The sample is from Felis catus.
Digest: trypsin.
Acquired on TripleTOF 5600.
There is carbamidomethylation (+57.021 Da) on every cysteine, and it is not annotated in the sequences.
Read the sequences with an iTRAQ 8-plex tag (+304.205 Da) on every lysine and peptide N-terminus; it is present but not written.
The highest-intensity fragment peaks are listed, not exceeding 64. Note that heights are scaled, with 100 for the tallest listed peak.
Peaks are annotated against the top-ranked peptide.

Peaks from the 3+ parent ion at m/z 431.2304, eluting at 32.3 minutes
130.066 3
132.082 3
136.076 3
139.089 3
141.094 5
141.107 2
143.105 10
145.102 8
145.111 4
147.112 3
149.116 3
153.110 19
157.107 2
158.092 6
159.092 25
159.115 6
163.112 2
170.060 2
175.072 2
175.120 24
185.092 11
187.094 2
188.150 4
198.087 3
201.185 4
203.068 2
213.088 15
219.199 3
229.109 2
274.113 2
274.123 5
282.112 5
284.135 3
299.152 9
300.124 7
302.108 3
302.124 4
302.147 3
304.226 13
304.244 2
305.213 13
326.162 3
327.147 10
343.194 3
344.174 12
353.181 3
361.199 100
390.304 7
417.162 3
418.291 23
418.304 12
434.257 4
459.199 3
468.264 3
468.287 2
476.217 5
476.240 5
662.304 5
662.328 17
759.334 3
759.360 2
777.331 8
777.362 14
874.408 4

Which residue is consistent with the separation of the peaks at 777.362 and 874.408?
The gap comes to 97.046. The residue that fits is proline (P), residue mass 97.053.

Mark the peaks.
175.12 (y1 +R), 361.20 (y2 +W), 476.22 (y3 +D), 662.33 (y5 +SV), 777.36 (y6 +D), 874.41 (y7 +P), 418.29 (b1 +L), 157.11 (y1-H2O), 158.09 (y1-NH3), 344.17 (y2-NH3), 459.20 (y3-NH3), 759.33 (y6-H2O), 390.30 (a1), 175.07 (internal DS-CO), 185.09 (internal PD-CO), 203.07 (internal DS), 213.09 (internal PD), 417.16 (internal DSVD), 159.09 (immonium W), 305.21 (cleaved tag)

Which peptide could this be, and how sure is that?
LPDSVDWR 99%